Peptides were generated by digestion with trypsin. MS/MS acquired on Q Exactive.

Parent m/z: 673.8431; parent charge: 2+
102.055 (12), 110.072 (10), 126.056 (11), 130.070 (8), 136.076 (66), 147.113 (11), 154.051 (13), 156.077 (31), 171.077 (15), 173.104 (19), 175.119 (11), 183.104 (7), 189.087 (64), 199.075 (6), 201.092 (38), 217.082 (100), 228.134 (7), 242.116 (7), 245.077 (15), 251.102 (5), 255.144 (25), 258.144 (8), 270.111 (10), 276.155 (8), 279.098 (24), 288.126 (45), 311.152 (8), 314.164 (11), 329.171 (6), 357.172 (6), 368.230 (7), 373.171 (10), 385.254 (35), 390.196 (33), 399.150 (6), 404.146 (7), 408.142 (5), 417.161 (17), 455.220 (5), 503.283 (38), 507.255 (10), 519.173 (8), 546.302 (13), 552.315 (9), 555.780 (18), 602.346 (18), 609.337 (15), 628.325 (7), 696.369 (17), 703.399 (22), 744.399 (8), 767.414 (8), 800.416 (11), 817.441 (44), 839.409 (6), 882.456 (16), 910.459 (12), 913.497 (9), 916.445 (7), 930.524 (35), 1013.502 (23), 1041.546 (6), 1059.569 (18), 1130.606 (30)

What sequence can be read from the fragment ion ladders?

The neutral mass calculated from the precursor m/z 673.8431 and charge 2+ is 1345.672 Da.

The y-ion series, read from the C-terminus, with a start of 19.018 (water plus a proton):
y1 147.113: +128.095 = K
y2 276.155: +129.042 = E
y3 390.196: +114.041 = N
y4 503.283: +113.087 = L/I
y5 602.346: +99.063 = V
y6 703.399: +101.053 = T
y7 817.441: +114.042 = N
y8 930.524: +113.083 = L/I
y9 1059.569: +129.045 = E
y10 1130.606: +71.037 = A
The gap from the last y ion to the whole peptide (MH+) is 216.07, which corresponds to a gap that may be D + T, or E + S (this step gives no order)

The b ions, taken from the N-terminus, build up from a proton (1.007):
b2 217.082: +216.075 = a gap that may be D + T, or E + S (this step gives no order)
b4 417.161: +200.079 = a gap that may be A + E (this step gives no order)

The steps fix <216.075>AELNTVLNEK, where a mass stands for residues that they leave open. Any L could be I.

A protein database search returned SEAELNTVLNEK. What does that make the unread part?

216.075: SE, 216.075 by calculation
Calculated mass 1345.673 Da; observed 1345.672 Da.

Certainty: confident
Fragment assignments: 102.06 (Imm-E), 147.11 (y1), 189.09 (a2), 217.08 (b2), 228.13 (internal LN), 258.14 (y2-H2O), 270.11 (b3-H2O), 276.16 (y2), 373.17 (y3-NH3), 390.20 (y3), 399.15 (b4-H2O), 417.16 (b4), 503.28 (y4), 602.35 (y5), 703.40 (y6), 800.42 (y7-NH3), 817.44 (y7), 913.50 (y8-NH3), 930.52 (y8), 1059.57 (y9), 1130.61 (y10)